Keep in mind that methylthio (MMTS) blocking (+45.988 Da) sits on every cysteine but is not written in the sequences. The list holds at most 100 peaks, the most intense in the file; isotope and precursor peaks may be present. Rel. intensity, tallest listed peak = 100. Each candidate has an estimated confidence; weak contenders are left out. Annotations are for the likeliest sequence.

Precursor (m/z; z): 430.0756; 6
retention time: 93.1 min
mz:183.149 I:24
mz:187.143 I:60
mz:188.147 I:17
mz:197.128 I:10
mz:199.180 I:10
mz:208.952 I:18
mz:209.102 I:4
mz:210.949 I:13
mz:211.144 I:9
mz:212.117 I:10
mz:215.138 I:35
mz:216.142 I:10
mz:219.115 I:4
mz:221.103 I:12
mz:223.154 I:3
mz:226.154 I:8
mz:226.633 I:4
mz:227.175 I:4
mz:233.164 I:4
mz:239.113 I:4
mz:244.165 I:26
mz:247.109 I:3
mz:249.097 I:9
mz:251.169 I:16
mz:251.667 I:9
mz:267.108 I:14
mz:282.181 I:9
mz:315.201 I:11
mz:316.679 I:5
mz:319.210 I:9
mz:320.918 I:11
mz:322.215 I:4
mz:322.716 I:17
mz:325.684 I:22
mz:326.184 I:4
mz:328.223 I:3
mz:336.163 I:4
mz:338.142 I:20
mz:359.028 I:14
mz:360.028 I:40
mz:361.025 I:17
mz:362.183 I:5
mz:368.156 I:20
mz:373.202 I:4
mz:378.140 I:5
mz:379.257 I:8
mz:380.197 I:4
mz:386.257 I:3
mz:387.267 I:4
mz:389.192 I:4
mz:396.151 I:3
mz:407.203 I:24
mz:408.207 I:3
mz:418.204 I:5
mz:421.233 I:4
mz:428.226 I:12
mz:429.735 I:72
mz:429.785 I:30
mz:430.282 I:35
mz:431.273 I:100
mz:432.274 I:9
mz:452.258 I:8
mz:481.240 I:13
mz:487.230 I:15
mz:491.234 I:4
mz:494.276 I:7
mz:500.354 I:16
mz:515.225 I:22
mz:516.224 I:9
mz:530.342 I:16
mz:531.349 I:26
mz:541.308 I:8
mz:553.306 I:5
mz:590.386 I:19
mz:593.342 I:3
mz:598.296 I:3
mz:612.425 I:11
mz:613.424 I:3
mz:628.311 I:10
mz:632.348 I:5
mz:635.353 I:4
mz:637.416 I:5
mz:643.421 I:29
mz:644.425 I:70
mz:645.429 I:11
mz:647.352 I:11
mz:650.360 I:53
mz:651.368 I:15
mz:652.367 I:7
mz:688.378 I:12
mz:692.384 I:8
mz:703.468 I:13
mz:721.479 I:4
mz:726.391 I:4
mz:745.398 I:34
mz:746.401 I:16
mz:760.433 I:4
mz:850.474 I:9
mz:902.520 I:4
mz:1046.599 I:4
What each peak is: 244.165 y2, 315.201 y3, 452.258 y4, 226.633 y4^2+, 553.306 y5, 650.360 y6, 325.684 y6^2+, 850.474 y8, 1046.599 y10, 515.225 b4, 628.311 b5, 226.154 y2-H2O, 632.348 y6-H2O, 316.679 y6-H2O^2+, 487.230 a4, 326.184 y6^2+ M+1, 516.224 b4 M+1, 651.368 y6 M+1, 652.367 y6 M+2
Candidate sequences:
#1 FTEHIPLALQNHKPVSIPTHAPK: 0.90
Elemental formula: C119H187N33O31
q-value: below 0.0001
Protein match: Nucleolar complex protein 14 (NOP14, Q99207)
Organism: Saccharomyces cerevisiae

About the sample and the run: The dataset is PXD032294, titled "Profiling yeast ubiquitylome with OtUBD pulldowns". Sample origin: Saccharomyces cerevisiae. For digestion, trypsin was used. Instrument | Q Exactive.